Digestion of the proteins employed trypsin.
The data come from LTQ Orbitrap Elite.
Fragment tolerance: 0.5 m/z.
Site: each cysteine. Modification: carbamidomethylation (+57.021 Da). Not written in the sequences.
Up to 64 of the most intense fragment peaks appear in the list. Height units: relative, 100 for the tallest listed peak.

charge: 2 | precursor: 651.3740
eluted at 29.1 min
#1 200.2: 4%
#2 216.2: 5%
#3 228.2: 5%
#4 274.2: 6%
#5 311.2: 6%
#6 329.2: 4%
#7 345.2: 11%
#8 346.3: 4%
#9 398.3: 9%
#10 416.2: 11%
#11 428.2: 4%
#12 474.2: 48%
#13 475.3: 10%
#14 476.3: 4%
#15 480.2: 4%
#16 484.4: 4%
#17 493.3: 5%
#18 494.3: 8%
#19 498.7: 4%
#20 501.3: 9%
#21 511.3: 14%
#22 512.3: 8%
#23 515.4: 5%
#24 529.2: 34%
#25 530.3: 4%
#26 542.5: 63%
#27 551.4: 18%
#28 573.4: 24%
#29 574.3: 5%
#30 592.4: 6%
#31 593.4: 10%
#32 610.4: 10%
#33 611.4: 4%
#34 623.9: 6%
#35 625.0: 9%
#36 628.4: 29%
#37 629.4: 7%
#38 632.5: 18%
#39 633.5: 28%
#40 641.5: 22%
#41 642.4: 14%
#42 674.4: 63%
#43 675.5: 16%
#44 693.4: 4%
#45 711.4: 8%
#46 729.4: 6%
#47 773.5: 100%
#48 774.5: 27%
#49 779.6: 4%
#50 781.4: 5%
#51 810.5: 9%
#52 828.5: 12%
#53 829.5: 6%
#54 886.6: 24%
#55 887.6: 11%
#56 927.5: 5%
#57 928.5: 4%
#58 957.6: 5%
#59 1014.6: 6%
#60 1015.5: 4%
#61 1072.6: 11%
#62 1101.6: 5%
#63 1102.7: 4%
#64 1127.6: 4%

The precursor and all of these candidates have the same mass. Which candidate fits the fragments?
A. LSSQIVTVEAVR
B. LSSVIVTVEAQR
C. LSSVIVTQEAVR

A
b and y ions matched in the spectrum: 17 for A, 5 for B and 9 for C.

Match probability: 0.99
Peak annotations: y(7) (773.5), y(6) (674.4), y(10)-18^2 (542.5), y(4) (474.2), b(5) (529.2), b(6) (628.4), y(7) 13C (774.5), y(5) (573.4), y(8) (886.6), y(10)^2 (551.4), y(6) 13C (675.5), b(5)-18 (511.3), b(8) (828.5), y(3) (345.2), y(8) 13C (887.6), b(4) (416.2), y(4) 13C (475.3), b(6)-18 (610.4), b(8)-18 (810.5), a(5) (501.3), b(4)-18 (398.3), b(7)-18 (711.4), b(6) 13C (629.4), y(2) (274.2), b(7) (729.4), y(9) (1014.6), b(8) 13C (829.5), y(10) (1101.6), y(5) 13C (574.3), b(9) (957.6), y(9) 13C (1015.5), b(11) (1127.6), y(10) 13C (1102.7), b(5) 13C (530.3)